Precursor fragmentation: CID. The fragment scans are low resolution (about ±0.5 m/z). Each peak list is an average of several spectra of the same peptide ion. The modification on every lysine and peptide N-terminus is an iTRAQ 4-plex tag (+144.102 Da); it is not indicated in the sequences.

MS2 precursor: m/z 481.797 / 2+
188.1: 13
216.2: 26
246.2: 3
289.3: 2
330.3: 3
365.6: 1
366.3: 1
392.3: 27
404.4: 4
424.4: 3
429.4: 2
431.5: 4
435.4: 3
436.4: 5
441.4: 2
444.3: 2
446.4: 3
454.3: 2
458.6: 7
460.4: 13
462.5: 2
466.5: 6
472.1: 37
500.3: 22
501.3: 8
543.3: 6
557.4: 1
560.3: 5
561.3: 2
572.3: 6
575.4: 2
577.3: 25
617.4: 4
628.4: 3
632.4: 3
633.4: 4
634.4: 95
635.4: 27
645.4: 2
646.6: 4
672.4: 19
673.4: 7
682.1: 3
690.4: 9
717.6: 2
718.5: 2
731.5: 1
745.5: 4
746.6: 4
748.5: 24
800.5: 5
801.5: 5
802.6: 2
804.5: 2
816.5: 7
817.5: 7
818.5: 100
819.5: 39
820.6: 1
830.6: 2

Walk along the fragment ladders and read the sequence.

Precursor m/z = 481.797, charge = 2+, neutral mass = 961.579 Da.

y series | from C-terminus | start H2O + H+ (19.018):
y2 392.3: +373.3 = possibly K(+144.10) + T (order not shown)
y4 577.3: +185.0 = possibly A + N, or G + Q (order not shown)
y5 634.4: +57.1 = G
The last y ion falls 328.2 short of MH+, which corresponds to possibly A + L/I, or P + S, after taking off the terminal +144.10 (order not shown)

For the b series, read from the N-terminus and start from a proton (1.007):
b1 216.2: +215.2 = A with the terminal +144.10
b ion 500.3: +284.1 = possibly F + H, or H + M(+15.99), or Q + R (order not shown)
b ion 672.4: +172.1 = possibly A + T, or D + G (order not shown)
Mass difference, last b ion to MH+ minus H2O: 272.2 = K(+144.10)

The complement of y 634.4 lies 113.0 from b 216.2: L/I
The complement of y 577.3 lies 114.0 from b 500.3: N
The complement of y 392.3 lies 71.0 from b 500.3: A
The complement of y 392.3 lies 101.1 from b 672.4: T

The peptide matched here is AIGNATK; its mass is calculated as 961.580 Da. The mass differences alone cannot distinguish L from I.

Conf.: 0.98
Annotated peaks: a1+ = 188.1, b1+ = 216.2, y2+ = 392.3, b4+ = 500.3, b4+ M+1 = 501.3, a5+ = 543.3, y4-NH3+ = 560.3, y4-NH3+ M+1 = 561.3, y4+ = 577.3, y5-NH3+ = 617.4, y5+ = 634.4, y5+ M+1 = 635.4, b6+ = 672.4, b6+ M+1 = 673.4